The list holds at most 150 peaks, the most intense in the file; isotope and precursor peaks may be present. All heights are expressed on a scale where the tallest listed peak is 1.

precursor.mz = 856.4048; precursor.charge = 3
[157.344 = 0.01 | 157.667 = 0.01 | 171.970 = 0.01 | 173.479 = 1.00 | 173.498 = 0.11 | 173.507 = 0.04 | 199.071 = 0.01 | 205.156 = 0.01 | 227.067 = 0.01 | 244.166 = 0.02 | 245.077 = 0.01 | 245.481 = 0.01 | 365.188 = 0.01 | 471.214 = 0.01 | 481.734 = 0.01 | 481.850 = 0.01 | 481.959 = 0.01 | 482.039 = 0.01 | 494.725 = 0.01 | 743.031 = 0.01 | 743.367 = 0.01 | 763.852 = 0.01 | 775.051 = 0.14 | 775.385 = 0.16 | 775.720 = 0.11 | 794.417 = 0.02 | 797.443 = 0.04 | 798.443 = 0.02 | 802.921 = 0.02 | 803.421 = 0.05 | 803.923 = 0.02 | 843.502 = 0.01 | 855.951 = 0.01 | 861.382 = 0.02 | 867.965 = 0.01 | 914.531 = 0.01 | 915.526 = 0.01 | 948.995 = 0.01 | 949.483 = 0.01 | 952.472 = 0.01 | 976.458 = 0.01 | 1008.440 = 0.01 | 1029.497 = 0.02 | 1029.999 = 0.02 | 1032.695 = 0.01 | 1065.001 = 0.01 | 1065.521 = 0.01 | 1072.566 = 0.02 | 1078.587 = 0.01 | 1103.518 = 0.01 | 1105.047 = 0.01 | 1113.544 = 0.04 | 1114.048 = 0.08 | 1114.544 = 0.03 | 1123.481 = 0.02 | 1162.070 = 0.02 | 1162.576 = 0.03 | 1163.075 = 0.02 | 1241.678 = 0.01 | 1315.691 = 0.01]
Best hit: EDPPAC(cm)YATVFDKFQPLVDEPK
Assignment confidence: 0.90
Competing matches: none
Matched intensity: 34%
Backbone bonds with an ion: 8 of 21
Stretches of unproven order: E1-D2, P4-A5, Y7-F11, D12-K13, F14-Q15, P16-E20, P21-K22
Fragment matches:
  227.067 b2-H2O
  244.166 y2
  245.077 b2
  471.214 y4-NH3
  775.051 y20^3
  775.385 y20^3 13C
  775.720 y20^3 13C2
  797.443 y7
  798.443 y7 13C
  948.995 y16^2
  1029.497 y17^2
  1029.999 y17^2 13C
  1072.566 y9
  1113.544 y19^2
  1114.048 y19^2 13C
  1114.544 y19^2 13C2
  1162.070 y20^2
  1162.576 y20^2 13C
  1163.075 y20^2 13C2
  1315.691 y11

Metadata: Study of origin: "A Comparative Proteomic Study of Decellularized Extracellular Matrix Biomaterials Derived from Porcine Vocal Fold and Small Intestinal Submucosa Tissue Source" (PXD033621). The sample analysed here came from Sus scrofa. Recorded for this sample: material: vocal fold; treatment: native (not decellularized). Proteolysis: trypsin. What were the spectra measured on? Orbitrap Fusion.